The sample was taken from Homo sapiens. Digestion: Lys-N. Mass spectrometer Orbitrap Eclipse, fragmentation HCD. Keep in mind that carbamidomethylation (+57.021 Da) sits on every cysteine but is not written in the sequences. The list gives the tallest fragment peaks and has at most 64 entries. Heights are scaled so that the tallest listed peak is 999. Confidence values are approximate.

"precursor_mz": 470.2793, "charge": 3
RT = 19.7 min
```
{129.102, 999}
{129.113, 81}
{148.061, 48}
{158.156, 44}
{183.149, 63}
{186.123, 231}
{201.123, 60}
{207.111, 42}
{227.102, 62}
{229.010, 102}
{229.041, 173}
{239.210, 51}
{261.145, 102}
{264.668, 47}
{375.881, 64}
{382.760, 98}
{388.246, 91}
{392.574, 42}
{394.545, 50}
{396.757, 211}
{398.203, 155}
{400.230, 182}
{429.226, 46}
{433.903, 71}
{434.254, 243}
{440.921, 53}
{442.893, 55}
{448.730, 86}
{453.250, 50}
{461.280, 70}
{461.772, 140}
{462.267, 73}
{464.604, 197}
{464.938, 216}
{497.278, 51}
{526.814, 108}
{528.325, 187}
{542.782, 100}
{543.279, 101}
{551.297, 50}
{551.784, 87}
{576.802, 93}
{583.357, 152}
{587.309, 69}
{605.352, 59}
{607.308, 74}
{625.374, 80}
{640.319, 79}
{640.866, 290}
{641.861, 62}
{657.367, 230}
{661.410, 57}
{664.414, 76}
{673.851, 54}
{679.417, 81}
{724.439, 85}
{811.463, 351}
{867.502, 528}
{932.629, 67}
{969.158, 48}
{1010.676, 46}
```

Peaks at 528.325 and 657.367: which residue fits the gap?
Observed difference: 129.042. Matching residue: glutamate (E). Residue mass: 129.043.

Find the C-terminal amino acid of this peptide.
That is alanine (A).

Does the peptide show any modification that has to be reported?
None.

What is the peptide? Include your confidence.
KDIGKPIEKGPRA [0.99]

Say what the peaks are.
867.502 -> y8, 640.866 -> y12^2, 434.254 -> y8^2, 657.367 -> y6, 464.938 -> parent-17^3 iso1, 464.604 -> parent-17^3, 528.325 -> y5, 400.230 -> y4, 583.357 -> y11^2, 526.814 -> y10^2, 129.113 -> Imm-R, 227.102 -> b2-17, 264.668 -> y5^2